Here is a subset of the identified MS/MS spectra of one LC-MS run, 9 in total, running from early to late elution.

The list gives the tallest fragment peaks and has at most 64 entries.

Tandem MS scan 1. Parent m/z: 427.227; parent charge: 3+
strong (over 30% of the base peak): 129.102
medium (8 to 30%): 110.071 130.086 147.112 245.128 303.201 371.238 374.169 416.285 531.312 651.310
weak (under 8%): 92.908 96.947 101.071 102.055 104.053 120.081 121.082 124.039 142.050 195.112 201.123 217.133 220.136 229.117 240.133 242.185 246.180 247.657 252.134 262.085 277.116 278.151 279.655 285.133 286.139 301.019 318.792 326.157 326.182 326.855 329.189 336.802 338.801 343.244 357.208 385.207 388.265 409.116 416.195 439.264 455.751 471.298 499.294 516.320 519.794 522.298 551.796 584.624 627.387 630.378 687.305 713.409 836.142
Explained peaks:
147.112 y(1)
246.180 y(2)
303.201 y(3)
416.285 y(4)
531.312 y(5)
630.378 y(6)
242.185 b(2)
252.134 b(5)^2+
129.102 y(1)-H2O
130.086 y(1)-NH3
439.264 b(5)-CH4SO
262.085 internal GGM[Oxidation]
286.139 internal DIG
385.207 internal VDIG
409.116 internal GGM[Oxidation]M[Oxidation]
104.053 Imm-M
Plausible peptides:
1) IKGGM[Oxidation]M[Oxidation]VDIGVK | 0.99
Calculated monoisotopic mass: 1278.6676 Da
Another precursor seems to contribute: RTLQKPFEMK (3+), giving y(2) 278.151, b(3) 371.238, b(4) 499.294, b(5) 627.387, y(5) 651.310

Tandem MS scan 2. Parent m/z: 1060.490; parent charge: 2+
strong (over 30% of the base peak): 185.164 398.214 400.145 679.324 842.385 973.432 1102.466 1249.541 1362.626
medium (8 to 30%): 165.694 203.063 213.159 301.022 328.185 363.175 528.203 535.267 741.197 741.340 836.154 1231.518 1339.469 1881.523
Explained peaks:
398.214 y(4)
535.267 y(5)
679.324 y(7)
842.385 y(8)
973.432 y(9)
1102.466 y(10)
1249.541 y(11)
1362.626 y(12)
213.159 b(2)
328.185 b(3)
1231.518 y(11)-H2O
741.340 b(7)-NH3
185.164 a(2)
Plausible peptides:
1) LVDSNTQIFEMYGSHGHGK | 0.99
Calculated monoisotopic mass: 2118.9793 Da

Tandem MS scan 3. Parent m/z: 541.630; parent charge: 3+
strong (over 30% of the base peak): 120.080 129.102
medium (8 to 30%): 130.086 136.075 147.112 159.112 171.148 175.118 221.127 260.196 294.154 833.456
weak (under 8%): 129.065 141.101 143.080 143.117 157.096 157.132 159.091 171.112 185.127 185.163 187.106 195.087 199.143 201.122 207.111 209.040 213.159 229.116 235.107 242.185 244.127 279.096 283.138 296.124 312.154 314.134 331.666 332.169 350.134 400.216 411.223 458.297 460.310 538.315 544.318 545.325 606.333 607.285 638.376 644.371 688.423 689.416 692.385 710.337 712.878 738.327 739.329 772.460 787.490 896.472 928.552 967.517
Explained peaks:
175.118 y(1)
644.371 y(5)
772.460 y(6)
928.552 y(8)
538.315 y(9)^2+
712.878 y(12)^2+
199.143 b(2)
171.148 a(2)
242.185 a(3)
350.134 internal AYD
120.080 Imm-F
136.075 Imm-Y
Plausible peptides:
1) VVAYDFGVKENILR | 0.90
Calculated monoisotopic mass: 1621.8828 Da
Another precursor seems to contribute: VGHPSEMFSVGDKVEVTVLK (4+), giving y(1) 147.112, b(2) 157.096, y(2) 260.196, b(3) 294.154, y(4) 460.310, b(6) 607.285, y(6) 688.423, y(7) 787.490

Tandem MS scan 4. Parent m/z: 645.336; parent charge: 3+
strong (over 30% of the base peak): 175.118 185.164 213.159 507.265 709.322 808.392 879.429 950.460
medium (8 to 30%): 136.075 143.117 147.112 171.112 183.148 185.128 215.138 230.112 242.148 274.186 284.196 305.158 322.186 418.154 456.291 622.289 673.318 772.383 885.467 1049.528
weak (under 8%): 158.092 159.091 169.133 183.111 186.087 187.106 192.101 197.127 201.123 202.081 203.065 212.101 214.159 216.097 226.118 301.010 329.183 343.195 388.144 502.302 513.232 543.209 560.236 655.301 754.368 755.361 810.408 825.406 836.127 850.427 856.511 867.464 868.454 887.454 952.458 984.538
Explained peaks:
175.118 y(1)
322.186 y(2)
507.265 y(4)
622.289 y(5)
709.322 y(6)
808.392 y(7)
879.429 y(8)
950.460 y(9)
1049.528 y(10)
213.159 b(2)
284.196 b(3)
772.383 b(8)
885.467 b(9)
984.538 b(10)
158.092 y(1)-NH3
305.158 y(2)-NH3
754.368 b(8)-H2O
755.361 b(8)-NH3
185.164 a(2)
143.117 internal VA-CO
171.112 internal VA
185.128 internal IA
186.087 internal GQ
187.106 internal VS
202.081 internal NS
203.065 internal SD
216.097 internal TN
242.148 internal VAA
329.183 internal AAVS
388.144 internal SDGQ
418.154 internal TNSD
214.159 b(2) 13C
Plausible peptides:
1) VIAATNSDLVAAVSDGQFR | 0.99
Calculated monoisotopic mass: 1932.9905 Da

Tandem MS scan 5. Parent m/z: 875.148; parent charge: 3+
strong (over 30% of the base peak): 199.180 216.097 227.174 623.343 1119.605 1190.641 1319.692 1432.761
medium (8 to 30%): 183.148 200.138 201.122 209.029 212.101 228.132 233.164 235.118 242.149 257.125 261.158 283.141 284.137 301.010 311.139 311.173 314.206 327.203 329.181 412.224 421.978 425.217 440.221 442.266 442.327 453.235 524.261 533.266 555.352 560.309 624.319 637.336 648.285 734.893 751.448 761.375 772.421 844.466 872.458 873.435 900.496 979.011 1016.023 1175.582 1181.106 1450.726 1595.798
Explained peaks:
623.343 y(5)
751.448 y(6)
1119.605 y(10)
560.309 y(10)^2+
1190.641 y(11)
1319.692 y(12)
1432.761 y(13)
227.174 b(2)
555.352 b(5)
199.180 a(2)
200.138 internal AK
201.122 internal IS
216.097 internal SQ
228.132 internal LGG
235.118 internal PH
242.149 internal QL
283.141 internal FY-CO
311.139 internal FY
314.206 internal LIS
327.203 internal LGGV
329.181 internal ISQ
442.266 internal LISQ
Plausible peptides:
1) ILISQLGGVFYIEAPEAAKPHIEK | 0.90
Calculated monoisotopic mass: 2622.4421 Da

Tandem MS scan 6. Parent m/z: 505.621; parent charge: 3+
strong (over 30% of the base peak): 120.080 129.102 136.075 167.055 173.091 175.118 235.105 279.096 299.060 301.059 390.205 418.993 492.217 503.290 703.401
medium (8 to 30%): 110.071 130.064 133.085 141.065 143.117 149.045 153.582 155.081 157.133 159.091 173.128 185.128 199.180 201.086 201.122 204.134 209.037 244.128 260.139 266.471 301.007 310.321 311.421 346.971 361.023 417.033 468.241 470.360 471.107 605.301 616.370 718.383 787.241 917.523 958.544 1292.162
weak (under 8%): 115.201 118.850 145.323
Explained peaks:
175.118 y(1)
390.205 y(3)
503.290 y(4)
616.370 y(5)
703.401 y(6)
958.544 y(9)
201.086 b(2)
173.091 a(2)
244.128 internal TAA
Plausible peptides:
1) AETAAIAALSILQSR | 0.90
Calculated monoisotopic mass: 1513.8464 Da

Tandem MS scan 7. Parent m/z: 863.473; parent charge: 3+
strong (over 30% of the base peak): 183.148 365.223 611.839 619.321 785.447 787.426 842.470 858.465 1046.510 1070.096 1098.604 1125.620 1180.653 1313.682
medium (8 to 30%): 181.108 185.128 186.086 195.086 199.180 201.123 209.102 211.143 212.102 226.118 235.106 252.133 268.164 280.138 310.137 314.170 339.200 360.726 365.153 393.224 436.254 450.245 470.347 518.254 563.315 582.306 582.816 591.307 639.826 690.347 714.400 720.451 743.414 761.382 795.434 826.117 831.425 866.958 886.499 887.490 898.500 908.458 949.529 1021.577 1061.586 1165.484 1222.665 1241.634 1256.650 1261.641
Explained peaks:
720.451 y(5)
360.726 y(5)^2+
582.306 y(9)^2+
639.826 y(10)^2+
866.958 y(14)^2+
1021.577 y(17)^2+
1070.096 y(18)^2+
1098.604 y(19)^2+
185.128 b(2)
393.224 b(4)
450.245 b(5)
1061.586 y(18)-NH3^2+
252.133 internal GPP
280.138 internal AAH
Plausible peptides:
1) IAAHGPPLVLIIDDQEADRYILR | 0.90
Calculated monoisotopic mass: 2587.4122 Da
Another precursor seems to contribute: VDVVGPLC[Carbamidomethyl]TPLDTLAR (2+), giving b(3) 314.170, y(7) 785.447, y(8) 886.499, y(12) 1313.682

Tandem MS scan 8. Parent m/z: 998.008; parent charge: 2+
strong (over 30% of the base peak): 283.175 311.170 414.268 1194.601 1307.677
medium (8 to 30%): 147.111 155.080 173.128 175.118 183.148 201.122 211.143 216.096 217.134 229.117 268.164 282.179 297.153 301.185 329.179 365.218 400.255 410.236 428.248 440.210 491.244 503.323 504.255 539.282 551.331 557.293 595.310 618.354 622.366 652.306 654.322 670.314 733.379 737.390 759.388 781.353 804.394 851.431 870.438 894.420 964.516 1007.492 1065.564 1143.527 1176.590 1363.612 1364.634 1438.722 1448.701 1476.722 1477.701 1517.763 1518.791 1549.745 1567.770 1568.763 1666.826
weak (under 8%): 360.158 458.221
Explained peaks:
147.111 y(1)
414.268 y(4)
551.331 y(5)
622.366 y(6)
737.390 y(7)
851.431 y(8)
964.516 y(9)
1065.564 y(10)
1194.601 y(11)
1307.677 y(12)
1438.722 y(13)
1567.770 y(14)
1666.826 y(15)
216.096 b(3)
329.179 b(4)
428.248 b(5)
557.293 b(6)
1176.590 y(11)-H2O
1549.745 y(14)-H2O
311.170 b(4)-H2O
410.236 b(5)-H2O
539.282 b(6)-H2O
670.314 b(7)-H2O
301.185 a(4)
400.255 a(5)
155.080 internal PG
173.128 internal SI-CO
201.122 internal SI
229.117 internal VE
268.164 internal PGL
360.158 internal VEM
458.221 internal ETLN
1568.763 y(14) 13C
Plausible peptides:
1) AGSIVEMIETLNDAHPGLK | 0.99
Calculated monoisotopic mass: 1994.0143 Da

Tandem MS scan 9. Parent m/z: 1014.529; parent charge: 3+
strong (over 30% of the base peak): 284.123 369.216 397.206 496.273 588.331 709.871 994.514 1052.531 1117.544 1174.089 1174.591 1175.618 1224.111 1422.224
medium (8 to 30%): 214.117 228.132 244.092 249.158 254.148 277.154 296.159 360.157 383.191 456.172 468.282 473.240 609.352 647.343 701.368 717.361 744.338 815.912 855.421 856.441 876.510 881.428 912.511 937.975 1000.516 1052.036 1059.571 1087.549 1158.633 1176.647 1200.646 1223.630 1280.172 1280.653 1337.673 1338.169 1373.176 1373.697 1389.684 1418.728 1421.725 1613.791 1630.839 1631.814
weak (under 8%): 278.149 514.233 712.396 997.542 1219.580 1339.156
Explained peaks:
876.510 y(7)
588.331 y(10)^2+
1418.728 y(12)
709.871 y(12)^2+
1630.839 y(14)
815.912 y(14)^2+
881.428 y(15)^2+
937.975 y(16)^2+
994.514 y(17)^2+
1052.036 y(18)^2+
1117.544 y(19)^2+
1174.089 y(20)^2+
1223.630 y(21)^2+
1280.172 y(22)^2+
1337.673 y(23)^2+
1373.176 y(24)^2+
1421.725 y(25)^2+
1158.633 y(10)-NH3
701.368 y(12)-NH3^2+
1613.791 y(14)-NH3
1174.591 b(22)-H2O^2+
284.123 internal PAD
360.157 internal IMD
397.206 internal PADL
456.172 internal PDQD
473.240 internal IMDI
496.273 internal PADLV
1052.531 y(18)^2+ 13C
1338.169 y(23)^2+ 13C
1422.224 y(25)^2+ 13C
Plausible peptides:
1) AKPADLVIMDILMPDQDGLESIMTLRR | 0.99
Calculated monoisotopic mass: 3040.5759 Da

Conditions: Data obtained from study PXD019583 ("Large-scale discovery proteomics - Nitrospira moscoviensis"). Sample: Nitrospira moscoviensis. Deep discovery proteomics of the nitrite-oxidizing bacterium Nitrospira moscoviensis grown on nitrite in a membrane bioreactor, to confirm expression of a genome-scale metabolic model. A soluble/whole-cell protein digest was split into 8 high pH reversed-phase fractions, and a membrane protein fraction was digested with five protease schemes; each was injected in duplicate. Sample details: run type: fraction series; strain: M-1; genome: NZ_CP011801.1; material: cells; medium: NOB mineral salts medium with nitrite; setting: membrane bioreactor, steady state; extract: soluble protein fraction, high pH reversed-phase fractionated; fraction: high pH fraction 6. Digestion: trypsin. The data come from Q Exactive.